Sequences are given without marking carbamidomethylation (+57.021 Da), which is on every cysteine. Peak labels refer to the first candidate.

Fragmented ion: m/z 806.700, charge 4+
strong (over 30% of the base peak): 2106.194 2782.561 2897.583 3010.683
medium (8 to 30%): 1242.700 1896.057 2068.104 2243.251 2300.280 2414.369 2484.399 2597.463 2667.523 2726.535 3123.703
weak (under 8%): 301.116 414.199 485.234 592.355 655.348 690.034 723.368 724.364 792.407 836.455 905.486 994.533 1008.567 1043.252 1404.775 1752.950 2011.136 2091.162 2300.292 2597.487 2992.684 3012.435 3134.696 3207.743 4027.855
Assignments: y5+ 655.348 | y17+ 1896.057 | y19+ 2106.194 | y20+ 2243.251 | y21+ 2300.280 | y23+ 2484.399 | y23++ 1242.700 | y24+ 2597.463 | y27+ 2782.561 | y28+ 2897.583 | y29+ 3010.683 | y29-H2O+ 2992.684 | b8-NH3+ 723.368 | b18-NH3++ 792.407 | int. DGGA 301.116
Candidates: {"VNIDGGAIALGHPLGASGCRILVTLLHTLER": "high, 90%"}
Molecular formula: C141H239N43O41S
Cleavages seen: 10 of 30
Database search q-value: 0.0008
Protein's organism: Mus musculus

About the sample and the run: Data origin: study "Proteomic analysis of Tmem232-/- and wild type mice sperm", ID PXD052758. Organism: Mus musculus. The sample: material: sperm from caudal epididymis; time: 8 weeks old; multiplexed genotypes: Tmem232 knockout and wild type. Protease used: trypsin. Spectra were acquired on timsTOF Pro. Fragments with a clear isotope pattern were recalculated as singly charged ions.